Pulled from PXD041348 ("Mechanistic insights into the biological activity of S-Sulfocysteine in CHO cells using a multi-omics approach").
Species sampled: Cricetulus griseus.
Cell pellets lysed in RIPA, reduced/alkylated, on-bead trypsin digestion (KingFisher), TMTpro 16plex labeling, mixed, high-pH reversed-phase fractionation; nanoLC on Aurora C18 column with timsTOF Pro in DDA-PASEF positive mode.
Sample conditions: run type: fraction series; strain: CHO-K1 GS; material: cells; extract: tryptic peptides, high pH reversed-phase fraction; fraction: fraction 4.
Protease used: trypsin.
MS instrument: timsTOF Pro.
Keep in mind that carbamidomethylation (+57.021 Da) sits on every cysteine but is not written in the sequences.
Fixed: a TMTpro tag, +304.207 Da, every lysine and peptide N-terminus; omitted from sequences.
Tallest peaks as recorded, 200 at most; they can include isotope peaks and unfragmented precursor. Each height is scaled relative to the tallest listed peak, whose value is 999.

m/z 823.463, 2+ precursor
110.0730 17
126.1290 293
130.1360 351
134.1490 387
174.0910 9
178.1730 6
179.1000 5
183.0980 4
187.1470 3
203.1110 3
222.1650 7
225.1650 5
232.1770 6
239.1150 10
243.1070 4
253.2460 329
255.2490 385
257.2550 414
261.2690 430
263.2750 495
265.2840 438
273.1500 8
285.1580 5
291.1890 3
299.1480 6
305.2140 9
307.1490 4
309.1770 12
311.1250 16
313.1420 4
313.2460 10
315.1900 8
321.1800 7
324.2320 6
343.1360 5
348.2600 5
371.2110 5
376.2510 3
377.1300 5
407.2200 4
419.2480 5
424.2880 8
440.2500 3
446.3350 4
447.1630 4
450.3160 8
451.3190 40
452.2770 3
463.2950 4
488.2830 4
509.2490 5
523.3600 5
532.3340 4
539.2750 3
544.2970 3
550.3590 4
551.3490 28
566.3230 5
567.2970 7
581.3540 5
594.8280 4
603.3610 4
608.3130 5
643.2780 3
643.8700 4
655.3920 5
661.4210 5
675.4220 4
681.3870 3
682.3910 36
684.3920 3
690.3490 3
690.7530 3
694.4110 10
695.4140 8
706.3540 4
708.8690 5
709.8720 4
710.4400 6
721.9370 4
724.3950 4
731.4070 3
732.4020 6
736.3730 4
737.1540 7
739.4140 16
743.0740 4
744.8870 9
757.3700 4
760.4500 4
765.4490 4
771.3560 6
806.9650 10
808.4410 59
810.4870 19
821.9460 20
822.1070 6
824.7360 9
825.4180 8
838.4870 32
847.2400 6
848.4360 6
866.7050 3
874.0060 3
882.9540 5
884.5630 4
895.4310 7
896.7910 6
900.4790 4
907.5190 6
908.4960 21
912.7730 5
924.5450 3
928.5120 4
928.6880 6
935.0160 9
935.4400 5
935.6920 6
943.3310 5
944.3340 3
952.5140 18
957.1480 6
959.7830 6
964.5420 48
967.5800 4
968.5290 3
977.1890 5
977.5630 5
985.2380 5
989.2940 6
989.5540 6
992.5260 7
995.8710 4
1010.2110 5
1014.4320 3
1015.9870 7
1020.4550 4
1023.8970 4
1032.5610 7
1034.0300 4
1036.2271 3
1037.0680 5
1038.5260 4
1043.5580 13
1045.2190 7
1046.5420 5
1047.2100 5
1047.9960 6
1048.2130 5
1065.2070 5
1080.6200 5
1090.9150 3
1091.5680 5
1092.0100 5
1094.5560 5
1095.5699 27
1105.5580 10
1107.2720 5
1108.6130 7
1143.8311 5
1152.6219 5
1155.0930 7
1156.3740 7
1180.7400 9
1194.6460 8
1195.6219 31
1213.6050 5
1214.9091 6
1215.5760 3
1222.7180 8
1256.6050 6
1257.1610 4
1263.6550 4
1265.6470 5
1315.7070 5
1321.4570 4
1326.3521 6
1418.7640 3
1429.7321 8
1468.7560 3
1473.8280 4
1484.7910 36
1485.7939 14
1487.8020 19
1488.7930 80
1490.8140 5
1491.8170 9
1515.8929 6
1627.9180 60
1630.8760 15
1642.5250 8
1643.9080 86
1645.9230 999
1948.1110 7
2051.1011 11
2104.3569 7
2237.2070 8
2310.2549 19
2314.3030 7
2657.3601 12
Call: FVMGVNQDK
Certainty: fairly confident
Mods: only the fixed ones | Chemical formula: C61[13C]14H122N14[15N]4O20S | Bond coverage: 7 of 8 | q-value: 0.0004 | Termini: one end was not made by the enzyme
Peak identities: 451.3190: y1; 694.4110: y3; 808.4410: y4; 907.5190: y5; 964.5420: y6; 1095.5699: y7; 1194.6460: y8; 452.2770: b1; 551.3490: b2; 682.3910: b3; 739.4140: b4; 838.4870: b5; 952.5140: b6; 1195.6219: b8; 424.2880: a1; 523.3600: a2; 810.4870: a5; 1645.9230: parent; 305.2140: whole tag; 126.1290: reporter ion; 130.1360: reporter ion; 134.1490: reporter ion; 695.4140: y3 isotope